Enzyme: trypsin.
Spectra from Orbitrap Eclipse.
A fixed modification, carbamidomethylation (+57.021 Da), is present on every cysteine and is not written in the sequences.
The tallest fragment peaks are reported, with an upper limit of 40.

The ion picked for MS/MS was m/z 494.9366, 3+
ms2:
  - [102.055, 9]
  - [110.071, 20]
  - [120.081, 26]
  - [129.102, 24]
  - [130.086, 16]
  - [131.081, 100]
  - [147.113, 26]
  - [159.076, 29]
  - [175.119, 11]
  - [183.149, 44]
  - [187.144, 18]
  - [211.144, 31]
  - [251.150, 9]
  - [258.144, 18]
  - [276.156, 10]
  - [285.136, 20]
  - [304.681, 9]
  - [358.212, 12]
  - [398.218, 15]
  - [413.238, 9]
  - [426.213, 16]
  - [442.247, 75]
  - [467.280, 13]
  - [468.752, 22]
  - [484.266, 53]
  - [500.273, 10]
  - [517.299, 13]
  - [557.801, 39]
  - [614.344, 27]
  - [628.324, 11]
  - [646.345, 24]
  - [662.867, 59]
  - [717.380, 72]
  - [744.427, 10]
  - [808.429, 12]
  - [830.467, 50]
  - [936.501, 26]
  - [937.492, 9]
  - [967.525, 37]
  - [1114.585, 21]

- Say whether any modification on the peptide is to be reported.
  The answer is no.

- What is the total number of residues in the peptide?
  13 residues in total.

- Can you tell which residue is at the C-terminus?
  That is lysine (K).

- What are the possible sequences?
  SAPLFHLAEQLEK (confidence 0.99)

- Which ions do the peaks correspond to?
  147.11,y1+
276.16,y2+
517.30,y4+
646.35,y5+
717.38,y6+
830.47,y7+
967.53,y8+
484.27,y8++
1114.59,y9+
557.80,y9++
614.34,y10++
662.87,y11++
442.25,y11+++
159.08,b2+
129.10,y1-H2O+
130.09,y1-NH3+
258.14,y2-H2O+
500.27,y4-NH3+
628.32,y5-H2O+
131.08,a2+
183.15,internal PL-CO
211.14,internal PL
251.15,internal HL
285.14,internal FH
358.21,internal PLF
398.22,internal LFH
102.06,imm. E
110.07,imm. H
120.08,imm. F